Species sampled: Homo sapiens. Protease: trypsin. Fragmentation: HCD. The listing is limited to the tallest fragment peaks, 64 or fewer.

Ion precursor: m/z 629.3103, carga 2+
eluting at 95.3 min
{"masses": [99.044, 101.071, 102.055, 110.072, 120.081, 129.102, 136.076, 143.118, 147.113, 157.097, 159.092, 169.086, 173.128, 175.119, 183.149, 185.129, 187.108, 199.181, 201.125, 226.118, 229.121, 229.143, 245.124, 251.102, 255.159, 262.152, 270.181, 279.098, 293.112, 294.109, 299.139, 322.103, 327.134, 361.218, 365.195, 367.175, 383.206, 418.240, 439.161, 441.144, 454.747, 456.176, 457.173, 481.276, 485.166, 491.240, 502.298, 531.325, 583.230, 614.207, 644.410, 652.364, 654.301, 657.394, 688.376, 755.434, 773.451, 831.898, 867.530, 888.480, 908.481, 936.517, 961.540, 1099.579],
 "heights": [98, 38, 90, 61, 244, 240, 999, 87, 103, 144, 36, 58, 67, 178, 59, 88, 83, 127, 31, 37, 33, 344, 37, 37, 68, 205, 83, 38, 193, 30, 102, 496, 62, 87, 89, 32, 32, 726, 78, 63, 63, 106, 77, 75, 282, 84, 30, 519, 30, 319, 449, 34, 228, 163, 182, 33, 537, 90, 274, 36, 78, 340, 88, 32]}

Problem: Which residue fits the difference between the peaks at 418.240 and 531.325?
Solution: Gap 113.085: leucine or isoleucine (L/I), residue mass 113.084.

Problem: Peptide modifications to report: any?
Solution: Yes. Modification entry: carbamylation on the N-terminus and deamidation on N1.

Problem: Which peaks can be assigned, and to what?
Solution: 102.055: imm E, 129.102: int GV-CO, 136.076: imm Y, 157.097: int GV, 175.119: y1, 187.108: int VS, 245.124: y2-NH3, 262.152: y2, 270.181: int LGV, 293.112: int YE, 294.109: a2, 299.139: int YY-CO, 322.103: b2, 327.134: int YY, 361.218: y3, 418.240: y4, 456.176: int YYE, 457.173: a3, 485.166: b3, 531.325: y5, 614.207: b4, 644.410: y6, 755.434: y7-H2O, 773.451: y7, 936.517: y8, 1099.579: y9

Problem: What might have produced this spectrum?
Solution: [Carbamyl]-N[Deamidated]YYEILGVSR
Confidence in the match: 99%